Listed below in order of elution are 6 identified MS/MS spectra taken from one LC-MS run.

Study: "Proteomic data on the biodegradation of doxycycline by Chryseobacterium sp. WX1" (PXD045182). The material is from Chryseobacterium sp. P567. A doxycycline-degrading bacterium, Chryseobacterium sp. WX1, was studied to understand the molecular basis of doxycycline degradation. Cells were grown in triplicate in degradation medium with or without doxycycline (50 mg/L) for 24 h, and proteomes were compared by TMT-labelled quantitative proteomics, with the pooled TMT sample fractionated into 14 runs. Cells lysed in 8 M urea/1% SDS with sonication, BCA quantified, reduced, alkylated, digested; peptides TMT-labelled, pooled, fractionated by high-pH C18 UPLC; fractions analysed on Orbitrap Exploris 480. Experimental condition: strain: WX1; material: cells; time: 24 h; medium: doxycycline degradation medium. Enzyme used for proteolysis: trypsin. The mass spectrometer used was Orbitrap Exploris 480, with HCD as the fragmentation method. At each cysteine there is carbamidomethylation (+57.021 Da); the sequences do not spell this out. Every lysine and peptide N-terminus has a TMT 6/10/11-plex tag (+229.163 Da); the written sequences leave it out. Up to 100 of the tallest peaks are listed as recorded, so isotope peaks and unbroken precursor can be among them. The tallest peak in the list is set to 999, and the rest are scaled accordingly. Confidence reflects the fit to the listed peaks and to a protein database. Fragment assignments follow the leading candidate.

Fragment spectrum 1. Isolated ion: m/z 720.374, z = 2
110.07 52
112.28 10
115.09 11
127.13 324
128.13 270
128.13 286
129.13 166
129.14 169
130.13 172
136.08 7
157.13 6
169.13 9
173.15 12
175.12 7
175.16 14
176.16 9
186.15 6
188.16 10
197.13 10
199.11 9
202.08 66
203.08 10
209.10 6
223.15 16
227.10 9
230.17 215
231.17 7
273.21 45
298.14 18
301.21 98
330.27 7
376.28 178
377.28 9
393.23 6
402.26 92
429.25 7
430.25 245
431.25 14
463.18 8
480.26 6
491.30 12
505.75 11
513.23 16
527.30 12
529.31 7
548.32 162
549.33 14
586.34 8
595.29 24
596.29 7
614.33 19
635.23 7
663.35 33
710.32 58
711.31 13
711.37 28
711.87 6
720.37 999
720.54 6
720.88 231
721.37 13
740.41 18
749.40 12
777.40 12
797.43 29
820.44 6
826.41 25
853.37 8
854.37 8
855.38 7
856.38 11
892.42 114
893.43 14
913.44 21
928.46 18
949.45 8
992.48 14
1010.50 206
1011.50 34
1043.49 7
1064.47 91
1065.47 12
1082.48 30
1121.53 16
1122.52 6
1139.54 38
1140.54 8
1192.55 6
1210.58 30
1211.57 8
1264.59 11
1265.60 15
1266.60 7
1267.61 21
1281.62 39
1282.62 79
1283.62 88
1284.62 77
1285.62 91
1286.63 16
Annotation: reporter at 127.13 | reporter at 128.13 | reporter at 128.13 | reporter at 129.13 | reporter at 129.14 | reporter at 130.13 | immonium Y at 136.08 | internal EP-CO at 199.11 | internal EP at 227.10 | tag ion at 230.17 | tag ion isotope at 231.17 | a1 at 273.21 | b1 at 301.21 | y1 at 376.28 | y1 isotope at 377.28 | a2 at 402.26 | b2 at 430.25 | b2 isotope at 431.25 | internal PSYD at 463.18 | y2 at 491.30 | y7 2+ at 505.75 | b3 at 527.30 | y3 at 548.32 | y3 isotope at 549.33 | a4 at 586.34 | b4 at 614.33 | internal PSYDGD at 635.23 | y4 at 663.35 | prec-H2O 2+ at 711.37 | prec-H2O 2+ isotope at 711.87 | prec 2+ at 720.37 | prec 2+ isotope at 720.88 | prec 2+ 2nd isotope at 721.37 | a5 at 749.40 | b5 at 777.40 | y5 at 826.41 | b6 at 892.42 | b6 isotope at 893.43 | y6 at 913.44 | b7 at 949.45 | y7-H2O at 992.48 | y7 at 1010.50 | y7 isotope at 1011.50 | b8 at 1064.47 | b8 isotope at 1065.47 | y8-H2O at 1121.53 | y8 at 1139.54 | y8 isotope at 1140.54
Candidate sequences:
- AEPSYDGDK [99%]
PTMs: only the fixed ones
Formula: C57[13C]8H100N12[15N]2O22
Calculated mass: 1438.7346 Da

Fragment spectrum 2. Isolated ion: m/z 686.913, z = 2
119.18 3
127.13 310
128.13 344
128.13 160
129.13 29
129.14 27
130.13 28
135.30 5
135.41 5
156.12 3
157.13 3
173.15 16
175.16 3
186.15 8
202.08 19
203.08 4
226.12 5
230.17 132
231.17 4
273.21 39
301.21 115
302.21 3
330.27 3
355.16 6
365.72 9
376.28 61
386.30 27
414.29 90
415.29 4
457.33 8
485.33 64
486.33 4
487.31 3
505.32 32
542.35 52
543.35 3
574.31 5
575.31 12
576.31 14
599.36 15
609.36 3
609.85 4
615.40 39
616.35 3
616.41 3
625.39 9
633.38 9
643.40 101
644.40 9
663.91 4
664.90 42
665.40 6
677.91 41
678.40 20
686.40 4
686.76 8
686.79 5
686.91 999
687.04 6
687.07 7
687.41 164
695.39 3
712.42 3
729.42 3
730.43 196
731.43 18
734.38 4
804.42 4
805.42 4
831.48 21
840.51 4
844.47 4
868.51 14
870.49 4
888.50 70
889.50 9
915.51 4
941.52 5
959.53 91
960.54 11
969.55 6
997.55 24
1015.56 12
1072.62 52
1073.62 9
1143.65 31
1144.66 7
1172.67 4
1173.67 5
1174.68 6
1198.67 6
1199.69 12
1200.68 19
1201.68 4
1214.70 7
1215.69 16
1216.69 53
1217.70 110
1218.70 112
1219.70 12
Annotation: reporter at 127.13 | reporter at 128.13 | reporter at 128.13 | reporter at 129.13 | reporter at 129.14 | reporter at 130.13 | internal PQ at 226.12 | tag ion at 230.17 | tag ion isotope at 231.17 | a1 at 273.21 | b1 at 301.21 | b1 isotope at 302.21 | internal PQE at 355.16 | y4 2+ at 365.72 | y1 at 376.28 | a2 at 386.30 | b2 at 414.29 | b2 isotope at 415.29 | a3 at 457.33 | b3 at 485.33 | b3 isotope at 486.33 | y2-H2O at 487.31 | y2 at 505.32 | b4 at 542.35 | b4 isotope at 543.35 | a5 at 615.40 | y3-NH3 at 616.35 | a5 isotope at 616.41 | b5-H2O at 625.39 | y3 at 633.38 | b5 at 643.40 | b5 isotope at 644.40 | prec-H2O 2+ at 677.91 | prec 2+ at 686.91 | prec 2+ isotope at 687.41 | y4-H2O at 712.42 | y4 at 730.43 | y4 isotope at 731.43 | y5 at 831.48 | a7 at 840.51 | b7 at 868.51 | y6-H2O at 870.49 | y6 at 888.50 | y6 isotope at 889.50 | y7-H2O at 941.52 | y7 at 959.53 | y7 isotope at 960.54 | a8 at 969.55 | b8 at 997.55 | y8 at 1072.62 | y8 isotope at 1073.62
Candidate sequences:
- AIAGTPQEK [99%]
PTMs: only the fixed ones
Formula: C55[13C]8H107N13[15N]2O18
Calculated mass: 1371.8128 Da

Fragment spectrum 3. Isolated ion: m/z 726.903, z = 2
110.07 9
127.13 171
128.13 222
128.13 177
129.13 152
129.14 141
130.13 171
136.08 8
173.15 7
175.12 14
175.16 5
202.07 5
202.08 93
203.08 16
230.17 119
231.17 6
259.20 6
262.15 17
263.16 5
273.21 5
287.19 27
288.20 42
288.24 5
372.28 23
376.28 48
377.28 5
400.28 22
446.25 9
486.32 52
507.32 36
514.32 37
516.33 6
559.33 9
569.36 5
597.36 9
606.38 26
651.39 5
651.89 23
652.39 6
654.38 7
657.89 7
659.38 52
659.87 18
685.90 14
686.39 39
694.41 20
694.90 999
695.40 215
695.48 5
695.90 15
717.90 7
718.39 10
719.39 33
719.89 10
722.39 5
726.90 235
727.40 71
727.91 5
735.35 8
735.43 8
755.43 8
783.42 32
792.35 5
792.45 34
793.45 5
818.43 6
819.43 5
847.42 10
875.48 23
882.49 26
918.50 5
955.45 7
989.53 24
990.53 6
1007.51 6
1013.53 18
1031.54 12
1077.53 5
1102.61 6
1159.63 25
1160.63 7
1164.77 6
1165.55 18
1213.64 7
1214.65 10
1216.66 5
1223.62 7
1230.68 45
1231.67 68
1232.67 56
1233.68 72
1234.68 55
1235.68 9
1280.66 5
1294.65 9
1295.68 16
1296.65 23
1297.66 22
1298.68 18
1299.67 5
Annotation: reporter at 127.13 | reporter at 128.13 | reporter at 128.13 | reporter at 129.13 | reporter at 129.14 | reporter at 130.13 | tag ion at 230.17 | tag ion isotope at 231.17 | a1 at 259.20 | b1 at 287.19 | a2 at 372.28 | y1 at 376.28 | y1 isotope at 377.28 | b2 at 400.28 | a3 at 486.32 | y2 at 507.32 | b3 at 514.32 | b4-CH4SO at 597.36 | y3 at 606.38 | b5-CH4SO at 654.38 | prec-CH4SO 2+ at 694.90 | prec-CH4SO 2+ isotope at 695.40 | prec-CH4SO 2+ 2nd isotope at 695.90 | prec-H2O 2+ at 717.90 | prec 2+ at 726.90 | y4 at 735.43 | b6-CH4SO at 783.42 | y5 at 792.45 | y5 isotope at 793.45 | a6 at 819.43 | b6 at 847.42 | y6-CH4SO at 875.48 | b7-CH4SO at 882.49 | y7-CH4SO at 989.53 | y7-CH4SO isotope at 990.53 | b8-CH4SO at 1013.53 | b8 at 1077.53 | y8-CH4SO at 1102.61
Candidate sequences:
- GLNM[Oxidation]GEVMK [90%]
PTMs: oxidation on M4
Formula: C56[13C]8H111N13[15N]2O18S2
Calculated mass: 1451.7882 Da
Likely interfering peptide: SEIYQAEDIR [z=2] - y1 at 175.12 | y2 at 288.20 | b2 at 446.25 | b3 at 559.33 | b4 at 722.39 | y8 at 1007.51 | b8 at 1165.55

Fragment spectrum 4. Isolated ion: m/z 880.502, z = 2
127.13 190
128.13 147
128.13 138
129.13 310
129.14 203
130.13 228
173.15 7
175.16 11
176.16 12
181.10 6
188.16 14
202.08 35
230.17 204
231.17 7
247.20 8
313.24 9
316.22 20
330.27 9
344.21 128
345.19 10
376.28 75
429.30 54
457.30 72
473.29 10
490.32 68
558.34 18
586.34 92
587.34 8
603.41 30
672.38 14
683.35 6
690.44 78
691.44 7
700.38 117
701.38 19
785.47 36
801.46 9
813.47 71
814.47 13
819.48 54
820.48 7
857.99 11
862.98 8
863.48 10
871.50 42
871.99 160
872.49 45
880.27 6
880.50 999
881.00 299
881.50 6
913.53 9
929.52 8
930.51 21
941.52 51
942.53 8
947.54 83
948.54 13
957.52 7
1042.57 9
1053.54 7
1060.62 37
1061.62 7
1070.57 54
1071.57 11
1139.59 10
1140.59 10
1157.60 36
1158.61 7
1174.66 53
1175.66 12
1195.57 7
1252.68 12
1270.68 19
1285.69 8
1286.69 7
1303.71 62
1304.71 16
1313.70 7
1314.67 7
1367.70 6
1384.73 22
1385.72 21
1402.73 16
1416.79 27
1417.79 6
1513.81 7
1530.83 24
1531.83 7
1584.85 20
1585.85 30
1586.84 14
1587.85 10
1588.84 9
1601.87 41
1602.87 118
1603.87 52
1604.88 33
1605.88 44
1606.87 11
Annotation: reporter at 127.13 | reporter at 128.13 | reporter at 128.13 | reporter at 129.13 | reporter at 129.14 | reporter at 130.13 | tag ion at 230.17 | tag ion isotope at 231.17 | a1 at 316.22 | b1 at 344.21 | y1 at 376.28 | a2 at 429.30 | b2 at 457.30 | y2-NH3 at 473.29 | y2 at 490.32 | a3 at 558.34 | b3 at 586.34 | b3 isotope at 587.34 | y3 at 603.41 | b4-NH3 at 683.35 | y4 at 690.44 | y4 isotope at 691.44 | b4 at 700.38 | a5 at 785.47 | y5-H2O at 801.46 | b5 at 813.47 | b5 isotope at 814.47 | y5 at 819.48 | y5 isotope at 820.48 | prec-H2O 2+ at 871.50 | prec-NH3 2+ at 871.99 | prec-NH3 2+ isotope at 872.49 | prec 2+ at 880.50 | prec 2+ isotope at 881.00 | prec 2+ 2nd isotope at 881.50 | a6 at 913.53 | y6-H2O at 929.52 | y6-NH3 at 930.51 | b6 at 941.52 | b6 isotope at 942.53 | y6 at 947.54 | y6 isotope at 948.54 | a7 at 1042.57 | b7-NH3 at 1053.54 | y7 at 1060.62 | y7 isotope at 1061.62 | b7 at 1070.57 | b7 isotope at 1071.57 | b8-H2O at 1139.59 | b8-H2O isotope at 1140.59 | b8 at 1157.60 | b8 isotope at 1158.61 | y8 at 1174.66 | y8 isotope at 1175.66 | b9-H2O at 1252.68 | b9 at 1270.68 | y9-H2O at 1285.69 | y9-H2O isotope at 1286.69 | y9 at 1303.71 | y9 isotope at 1304.71 | b10-NH3 at 1367.70 | b10 at 1384.73 | y10 at 1416.79 | y10 isotope at 1417.79
Candidate sequences:
- NIENIQESLNK [99%]
PTMs: only the fixed ones
Formula: C70[13C]8H132N18[15N]2O25
Calculated mass: 1758.9882 Da

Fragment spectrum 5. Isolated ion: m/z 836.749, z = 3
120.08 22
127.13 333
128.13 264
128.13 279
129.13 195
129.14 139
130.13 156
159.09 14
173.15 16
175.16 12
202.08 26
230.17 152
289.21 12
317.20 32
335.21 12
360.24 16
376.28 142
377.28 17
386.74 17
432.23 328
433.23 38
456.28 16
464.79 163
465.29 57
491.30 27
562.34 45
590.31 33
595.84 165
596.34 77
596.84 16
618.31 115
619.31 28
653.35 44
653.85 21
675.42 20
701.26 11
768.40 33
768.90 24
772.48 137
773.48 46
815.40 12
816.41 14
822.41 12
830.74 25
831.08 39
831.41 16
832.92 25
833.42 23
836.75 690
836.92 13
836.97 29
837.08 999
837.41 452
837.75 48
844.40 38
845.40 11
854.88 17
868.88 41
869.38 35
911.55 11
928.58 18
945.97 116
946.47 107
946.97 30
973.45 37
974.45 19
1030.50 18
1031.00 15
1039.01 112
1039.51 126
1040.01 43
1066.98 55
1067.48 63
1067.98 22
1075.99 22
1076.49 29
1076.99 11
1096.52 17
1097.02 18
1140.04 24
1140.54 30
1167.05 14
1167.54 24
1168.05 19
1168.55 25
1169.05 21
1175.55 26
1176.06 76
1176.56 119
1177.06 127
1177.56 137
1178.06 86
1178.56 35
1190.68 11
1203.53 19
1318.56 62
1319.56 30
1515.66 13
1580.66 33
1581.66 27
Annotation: immonium F at 120.08 | reporter at 127.13 | reporter at 128.13 | reporter at 128.13 | reporter at 129.13 | reporter at 129.14 | reporter at 130.13 | immonium W at 159.09 | tag ion at 230.17 | a1 at 289.21 | b1 at 317.20 | y1 at 376.28 | y1 isotope at 377.28 | y5 2+ at 386.74 | b2 at 432.23 | b2 isotope at 433.23 | y6-NH3 2+ at 456.28 | y6 2+ at 464.79 | y6 2+ isotope at 465.29 | y2 at 491.30 | y3 at 562.34 | a3 at 590.31 | y8 2+ at 595.84 | y8 2+ isotope at 596.34 | y8 2+ 2nd isotope at 596.84 | b3 at 618.31 | b3 isotope at 619.31 | y9 2+ at 653.35 | y9 2+ isotope at 653.85 | y4 at 675.42 | internal PEETED at 701.26 | y11 2+ at 768.40 | y11 2+ isotope at 768.90 | y5 at 772.48 | y5 isotope at 773.48 | a5 at 816.41 | prec-H2O 3+ at 830.74 | prec-H2O 3+ isotope at 831.08 | prec-H2O 3+ 2nd isotope at 831.41 | y12 2+ at 832.92 | y12 2+ isotope at 833.42 | prec 3+ at 836.75 | prec 3+ isotope at 837.08 | prec 3+ 2nd isotope at 837.41 | prec 3+ 3rd isotope at 837.75 | b5 at 844.40 | b5 isotope at 845.40 | b12 2+ at 868.88 | b12 2+ isotope at 869.38 | y6-NH3 at 911.55 | y6 at 928.58 | y14 2+ at 945.97 | y14 2+ isotope at 946.47 | y14 2+ 2nd isotope at 946.97 | b6 at 973.45 | b6 isotope at 974.45 | y15-NH3 2+ at 1030.50 | y15-NH3 2+ isotope at 1031.00 | y15 2+ at 1039.01 | y15 2+ isotope at 1039.51 | y15 2+ 2nd isotope at 1040.01 | b16 2+ at 1066.98 | b16 2+ isotope at 1067.48 | b16 2+ 2nd isotope at 1067.98 | y16 2+ at 1096.52 | y16 2+ isotope at 1097.02 | y8 at 1190.68 | b8 at 1203.53 | b9 at 1318.56 | b9 isotope at 1319.56 | b11 at 1580.66 | b11 isotope at 1581.66
Candidate sequences:
- SDWPEETEDFDRPLADK [99%]
PTMs: only the fixed ones
Formula: C105[13C]8H168N24[15N]2O38
Calculated mass: 2507.2222 Da

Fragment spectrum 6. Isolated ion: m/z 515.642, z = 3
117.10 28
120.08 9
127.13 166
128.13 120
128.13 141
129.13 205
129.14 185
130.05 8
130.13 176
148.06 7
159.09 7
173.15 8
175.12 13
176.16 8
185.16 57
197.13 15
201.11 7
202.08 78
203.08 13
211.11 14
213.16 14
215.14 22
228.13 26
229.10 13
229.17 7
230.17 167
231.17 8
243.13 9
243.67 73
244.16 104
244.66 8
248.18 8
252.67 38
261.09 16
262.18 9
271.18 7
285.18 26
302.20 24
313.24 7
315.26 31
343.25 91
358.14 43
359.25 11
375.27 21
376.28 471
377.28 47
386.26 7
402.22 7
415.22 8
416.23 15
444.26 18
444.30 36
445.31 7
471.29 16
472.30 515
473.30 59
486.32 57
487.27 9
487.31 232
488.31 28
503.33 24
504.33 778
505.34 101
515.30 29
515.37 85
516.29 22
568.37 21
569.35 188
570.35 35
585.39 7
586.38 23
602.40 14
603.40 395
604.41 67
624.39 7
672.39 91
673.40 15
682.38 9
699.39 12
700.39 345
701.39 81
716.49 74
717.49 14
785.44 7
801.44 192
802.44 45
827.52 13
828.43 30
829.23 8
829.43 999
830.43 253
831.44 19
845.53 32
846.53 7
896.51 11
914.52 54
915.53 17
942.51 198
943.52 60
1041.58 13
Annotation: reporter at 127.13 | reporter at 128.13 | reporter at 128.13 | reporter at 129.13 | reporter at 129.14 | reporter at 130.13 | internal IV-CO at 185.16 | internal PM-CO at 201.11 | internal IV at 213.16 | internal EI-CO at 215.14 | internal VQ at 228.13 | internal PM at 229.10 | tag ion at 230.17 | tag ion isotope at 231.17 | internal EI at 243.13 | y2-NH3 2+ at 244.16 | y2-NH3 2+ isotope at 244.66 | y2 2+ at 252.67 | internal ME at 261.09 | y3 2+ at 302.20 | a1 at 315.26 | b1 at 343.25 | internal EPM at 358.14 | y1-NH3 at 359.25 | y1 at 376.28 | y1 isotope at 377.28 | a2 at 444.30 | a2 isotope at 445.31 | b2 at 472.30 | b2 isotope at 473.30 | y2-H2O at 486.32 | y2-NH3 at 487.31 | y2-NH3 isotope at 488.31 | y2 at 504.33 | y2 isotope at 505.34 | b3 at 569.35 | b3 isotope at 570.35 | y3-H2O at 585.39 | y3-NH3 at 586.38 | y3 at 603.40 | y3 isotope at 604.41 | a4 at 672.39 | a4 isotope at 673.40 | b4-H2O at 682.38 | b4 at 700.39 | b4 isotope at 701.39 | y4 at 716.49 | y4 isotope at 717.49 | a5 at 801.44 | a5 isotope at 802.44 | y5-H2O at 827.52 | b5 at 829.43 | b5 isotope at 830.43 | b5 2nd isotope at 831.44 | y5 at 845.53 | y5 isotope at 846.53 | a6 at 914.52 | a6 isotope at 915.53 | b6 at 942.51 | b6 isotope at 943.52 | b7 at 1041.58
Candidate sequences:
- LEPMEIVQK [99%]
PTMs: only the fixed ones
Formula: C64[13C]8H123N13[15N]2O19S
Calculated mass: 1543.9049 Da